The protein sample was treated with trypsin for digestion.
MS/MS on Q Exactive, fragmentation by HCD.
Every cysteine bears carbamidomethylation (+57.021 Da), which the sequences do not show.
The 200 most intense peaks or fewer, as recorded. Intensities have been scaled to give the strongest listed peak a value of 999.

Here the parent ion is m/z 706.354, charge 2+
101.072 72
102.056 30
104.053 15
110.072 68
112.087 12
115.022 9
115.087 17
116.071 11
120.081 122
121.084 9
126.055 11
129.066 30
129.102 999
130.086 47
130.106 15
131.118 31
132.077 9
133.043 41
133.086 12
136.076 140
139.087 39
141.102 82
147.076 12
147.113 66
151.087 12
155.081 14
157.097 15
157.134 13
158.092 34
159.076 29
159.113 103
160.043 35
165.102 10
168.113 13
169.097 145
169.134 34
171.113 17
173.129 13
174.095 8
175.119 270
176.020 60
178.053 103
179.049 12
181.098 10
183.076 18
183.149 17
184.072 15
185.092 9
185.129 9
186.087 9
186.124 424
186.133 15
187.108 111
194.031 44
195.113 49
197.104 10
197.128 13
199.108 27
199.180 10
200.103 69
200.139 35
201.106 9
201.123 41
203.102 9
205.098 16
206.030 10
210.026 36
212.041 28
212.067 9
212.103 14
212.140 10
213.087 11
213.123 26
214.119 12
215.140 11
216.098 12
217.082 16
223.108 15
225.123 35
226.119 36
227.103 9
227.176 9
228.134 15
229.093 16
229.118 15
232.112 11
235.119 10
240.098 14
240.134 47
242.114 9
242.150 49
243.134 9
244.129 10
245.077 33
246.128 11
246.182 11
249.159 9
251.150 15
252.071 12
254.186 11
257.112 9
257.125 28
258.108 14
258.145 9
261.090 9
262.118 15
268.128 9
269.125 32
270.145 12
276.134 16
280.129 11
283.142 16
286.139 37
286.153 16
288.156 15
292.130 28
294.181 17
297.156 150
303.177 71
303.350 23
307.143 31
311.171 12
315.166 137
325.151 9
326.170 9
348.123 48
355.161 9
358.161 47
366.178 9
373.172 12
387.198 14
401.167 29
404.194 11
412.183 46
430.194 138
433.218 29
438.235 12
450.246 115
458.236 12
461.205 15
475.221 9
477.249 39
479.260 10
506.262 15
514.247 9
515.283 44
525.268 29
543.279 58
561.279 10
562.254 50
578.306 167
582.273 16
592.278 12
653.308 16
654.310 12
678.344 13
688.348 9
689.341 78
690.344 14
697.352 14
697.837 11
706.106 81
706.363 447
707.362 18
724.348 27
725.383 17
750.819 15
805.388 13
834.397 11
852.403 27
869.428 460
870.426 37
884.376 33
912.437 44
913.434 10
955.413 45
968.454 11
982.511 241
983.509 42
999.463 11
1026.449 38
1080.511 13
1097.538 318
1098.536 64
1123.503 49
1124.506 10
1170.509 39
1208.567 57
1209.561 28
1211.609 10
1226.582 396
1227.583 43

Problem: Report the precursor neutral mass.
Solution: From (m/z − 1.00728) × 2 we get 1410.693 Da.

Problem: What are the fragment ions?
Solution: 175.119: y1, 303.177: y2, 450.246: y3, 578.306: y4, 869.428: y6, 982.511: y7, 1097.538: y8, 1226.582: y9, 186.124: b2, 315.166: b3, 430.194: b4, 543.279: b5, 834.397: b7, 158.092: y1-NH3, 286.153: y2-NH3, 433.218: y3-NH3, 561.279: y4-NH3, 689.341: y5-NH3, 852.403: y6-NH3, 1080.511: y8-NH3, 1208.567: y9-H2O, 168.113: b2-H2O, 169.097: b2-NH3, 297.156: b3-H2O, 412.183: b4-H2O, 525.268: b5-H2O, 515.283: a5, 697.352: prec-H2O^2, 697.837: prec-NH3^2, 201.123: DL-CO internal, 217.082: ED-CO internal, 229.118: DL internal, 240.134: KE-H2O internal, 245.077: ED internal, 257.125: QQ internal, 258.145: KE internal, 276.134: QF internal, 292.130: YQ internal, 355.161: KED-H2O internal, 358.161: EDL internal, 373.172: KED internal, 404.194: QQF internal, 101.072: immonium Q, 102.056: immonium E, 112.087: immonium R-NH3, 120.081: immonium F, 136.076: immonium Y, 121.084: immonium F+i, 690.344: y5-NH3+i, 870.426: y6+i, 983.509: y7+i, 1098.536: y8+i, 1209.561: y9-H2O+i, 1227.583: y9+i

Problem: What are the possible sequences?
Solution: GKEDLYQQFQR
P(correct): 99%
Apparently also in the isolation window: IQSDYGGVDGLCK/2 at m/z 706.33, with 147.113: y1, 242.150: b2, 307.143: y2, 477.249: y4, 592.278: y5, 805.388: y8, 968.454: y9, 1170.509: y11